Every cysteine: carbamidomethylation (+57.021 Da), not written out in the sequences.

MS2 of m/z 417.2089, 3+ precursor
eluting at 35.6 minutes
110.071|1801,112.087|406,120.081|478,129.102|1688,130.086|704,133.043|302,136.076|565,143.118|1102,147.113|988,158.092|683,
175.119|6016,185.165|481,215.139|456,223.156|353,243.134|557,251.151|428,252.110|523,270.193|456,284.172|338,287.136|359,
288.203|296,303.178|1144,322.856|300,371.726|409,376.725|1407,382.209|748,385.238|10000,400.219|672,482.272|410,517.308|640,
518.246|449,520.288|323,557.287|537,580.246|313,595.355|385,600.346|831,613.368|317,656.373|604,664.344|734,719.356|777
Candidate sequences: {"NHQAEICLHK": 0.90}
Elemental formula: C52H84N18O16S | Explained intensity: 18% | Bonds covered: 5 of 9 | Source protein: Cyclic nucleotide-binding domain-containing protein (GQ588_04130, A0A857DF32) | Protein positions: 230-239 | Measured neutral mass: 1248.605 Da | Residues the ladder does not order: N1-H2, Q3-E5, C7-L8
Peaks accounted for:
mz,ion
147.113,y1
284.172,y2
557.287,y4
252.110,b2
580.246,b5
129.102,y1-H2O
130.086,y1-NH3
110.071,immonium H
133.043,immonium C(cam)

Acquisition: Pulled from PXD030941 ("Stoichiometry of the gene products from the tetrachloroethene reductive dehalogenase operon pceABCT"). The sample originates from Dehalobacter restrictus. Cell-free extracts and soluble and membrane fractions from cultures grown on H2 with tetrachloroethene were analysed by discovery shotgun proteomics. These runs guided peptide selection for a targeted, heavy-peptide quantification. Digest: trypsin. The measurements used Orbitrap Exploris 480 as the mass spectrometer and HCD for fragmentation.